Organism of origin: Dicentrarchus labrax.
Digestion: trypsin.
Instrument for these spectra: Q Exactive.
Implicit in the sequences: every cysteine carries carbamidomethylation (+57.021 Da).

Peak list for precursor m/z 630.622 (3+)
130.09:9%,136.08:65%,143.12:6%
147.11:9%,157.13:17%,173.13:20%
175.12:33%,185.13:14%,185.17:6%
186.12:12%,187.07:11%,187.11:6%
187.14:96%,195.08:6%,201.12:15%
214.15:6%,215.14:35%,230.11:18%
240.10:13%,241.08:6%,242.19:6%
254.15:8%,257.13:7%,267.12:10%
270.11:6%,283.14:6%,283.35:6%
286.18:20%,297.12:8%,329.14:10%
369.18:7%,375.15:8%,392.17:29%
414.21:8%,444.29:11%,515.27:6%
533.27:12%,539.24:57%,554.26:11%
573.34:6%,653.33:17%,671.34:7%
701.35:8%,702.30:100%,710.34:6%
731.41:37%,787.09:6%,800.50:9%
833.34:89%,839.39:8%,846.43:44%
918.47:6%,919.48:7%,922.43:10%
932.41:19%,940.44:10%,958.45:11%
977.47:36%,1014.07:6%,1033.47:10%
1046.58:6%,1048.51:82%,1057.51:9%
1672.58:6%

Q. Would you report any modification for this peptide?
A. Nope.

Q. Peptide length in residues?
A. It contains 16 residues.

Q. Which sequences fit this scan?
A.
1. EQGKEVGETVMYFGCR (almost certain)

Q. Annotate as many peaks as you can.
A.
imm. Y	136.08
int. TV-CO	173.13
y1	175.12
int. GK	186.12
int. GE	187.07
int. TV	201.12
a2	230.11
b2-H2O	240.10
b2-NH3	241.08
b3-H2O	297.12
y3-NH3	375.15
y3	392.17
y4	539.24
b5-H2O	554.26
b6-H2O	653.33
b6	671.34
y5	702.30
b7-H2O	710.34
y6	833.34
b8-H2O	839.39
y7	932.41
b9-H2O	940.44
b9	958.45
y8	1033.47
b10	1057.51

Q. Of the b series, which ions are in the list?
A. b6, b9 and b10.